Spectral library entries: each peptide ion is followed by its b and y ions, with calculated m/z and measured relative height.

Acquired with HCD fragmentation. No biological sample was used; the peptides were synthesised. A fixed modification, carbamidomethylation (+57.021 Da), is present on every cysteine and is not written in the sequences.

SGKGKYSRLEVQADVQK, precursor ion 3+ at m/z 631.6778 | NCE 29
145.061:2 = b2
147.113:28 = y1
273.156:8 = b3
275.171:11 = y2
330.177:9 = b4
374.240:23 = y3
432.738:4 = b8++
458.272:6 = b5
489.267:4 = y4
553.801:10 = b10++
560.304:4 = y5
603.336:11 = b11++
621.336:4 = b6
636.849:6 = y11++
667.365:14 = b12++
688.362:7 = y6
702.883:9 = b13++
718.381:27 = y12++
760.397:100 = b14++
782.428:14 = y13++
787.431:5 = y7
809.931:48 = b15++
810.939:78 = y14++
873.960:30 = b16++
1106.595:2 = b10
1205.664:2 = b11

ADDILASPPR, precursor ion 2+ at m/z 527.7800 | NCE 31
175.119:4 = y1
187.071:9 = b2
272.172:2 = y2
302.098:65 = b3
369.224:25 = y3
415.182:17 = b4
456.257:42 = y4
527.294:100 = y5
640.378:90 = y6
753.462:9 = y7
868.489:9 = y8

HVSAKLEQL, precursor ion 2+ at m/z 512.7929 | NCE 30
132.102:9 = y1
237.135:100 = b2
260.160:15 = y2
318.695:3 = b6++
324.167:6 = b3
383.216:8 = b7++
389.203:3 = y3
395.204:11 = b4
447.246:16 = b8++
502.287:4 = y4
523.299:9 = b5
630.382:6 = y5
636.383:6 = b6
701.419:5 = y6
765.425:19 = b7
788.451:83 = y7
887.520:24 = y8
893.484:2 = b8

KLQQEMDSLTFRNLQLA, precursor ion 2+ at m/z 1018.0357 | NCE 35
203.139:10 = y2
242.186:30 = b2
331.198:5 = y3
370.245:55 = b3
498.303:10 = b4
627.346:17 = b5
714.426:27 = y6
739.377:11 = b12++
758.387:10 = b6
796.398:20 = b13++
852.941:29 = b14++
861.494:45 = y7
873.413:32 = b7
916.970:58 = b15++
962.542:54 = y8
973.512:26 = b16++
1073.530:10 = b9
1075.626:29 = y9
1162.658:100 = y10
1174.577:6 = b10
1277.685:40 = y11
1408.725:36 = y12
1537.768:18 = y13
1665.827:4 = y14